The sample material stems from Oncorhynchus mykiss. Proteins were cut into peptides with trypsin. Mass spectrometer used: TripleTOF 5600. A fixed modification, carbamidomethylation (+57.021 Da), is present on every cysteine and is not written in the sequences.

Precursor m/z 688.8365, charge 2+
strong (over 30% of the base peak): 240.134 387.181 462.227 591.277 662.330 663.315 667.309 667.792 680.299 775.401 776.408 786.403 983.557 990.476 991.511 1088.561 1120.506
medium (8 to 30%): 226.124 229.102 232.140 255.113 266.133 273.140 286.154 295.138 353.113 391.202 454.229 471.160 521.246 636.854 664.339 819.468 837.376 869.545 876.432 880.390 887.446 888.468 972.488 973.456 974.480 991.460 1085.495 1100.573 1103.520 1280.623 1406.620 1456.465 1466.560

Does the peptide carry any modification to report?
No reportable modification.

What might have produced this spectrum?
1) GSLENTLAETEGR (99%)

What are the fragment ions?
* 232.140 = y2
* 462.227 = y4
* 591.277 = y5
* 775.401 = y7
* 876.432 = y8
* 990.476 = y9
* 387.181 = b4
* 786.403 = b8
* 972.488 = y9-H2O
* 973.456 = y9-NH3
* 240.134 = b3-H2O

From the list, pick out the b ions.
b4 and b8.